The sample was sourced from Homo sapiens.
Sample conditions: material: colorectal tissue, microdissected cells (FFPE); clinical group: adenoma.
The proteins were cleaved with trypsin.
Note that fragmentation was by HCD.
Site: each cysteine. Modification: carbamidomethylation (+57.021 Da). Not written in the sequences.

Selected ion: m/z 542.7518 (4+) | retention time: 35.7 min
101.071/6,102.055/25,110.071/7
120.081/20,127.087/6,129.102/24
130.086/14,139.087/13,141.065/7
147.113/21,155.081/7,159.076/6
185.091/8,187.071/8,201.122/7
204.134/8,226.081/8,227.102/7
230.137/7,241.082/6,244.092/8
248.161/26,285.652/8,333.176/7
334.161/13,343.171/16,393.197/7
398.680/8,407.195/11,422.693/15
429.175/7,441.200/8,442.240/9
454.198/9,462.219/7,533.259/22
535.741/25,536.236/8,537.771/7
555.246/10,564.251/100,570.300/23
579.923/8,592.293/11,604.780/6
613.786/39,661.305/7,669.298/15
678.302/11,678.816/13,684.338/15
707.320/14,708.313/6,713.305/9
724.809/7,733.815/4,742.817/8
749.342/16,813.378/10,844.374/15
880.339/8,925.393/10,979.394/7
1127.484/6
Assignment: GERVQNEEVGPEHDSQETK (confident)
PTMs: none
Bond coverage: 15 of 18
Organism: Homo sapiens
Precursor neutral mass: 2166.978 Da
Stretches of unproven order: G1-E2, P11-E12, Q16-E17
Peaks accounted for: y1 at 147.113, y2 at 248.161, y5 at 592.293, y6 at 707.320, y7 at 844.374, y7^2 at 422.693, y9^2 at 535.741, y10 at 1127.484, y10^2 at 564.251, y11^2 at 613.786, y12^2 at 678.302, y13^2 at 742.817, y17^3 at 661.305, b2 at 187.071, b3 at 343.171, b4 at 442.240, b5 at 570.300, b5^2 at 285.652, b6 at 684.338, b7 at 813.378, b7^2 at 407.195, b15^3 at 555.246, y1-18 at 129.102, y1-17 at 130.086, y11-18^2 at 604.780, y12-18^2 at 669.298, y13-18^2 at 733.815, b6-17^2 at 334.161, b7-17^2 at 398.680, b8-17 at 925.393, a2 at 159.076, int(GP-28) at 127.087, int(GP) at 155.081, int(NE-18) at 226.081, int(PE) at 227.102, int(NE) at 244.092, imm(Q) at 101.071, imm(E) at 102.055, imm(H) at 110.071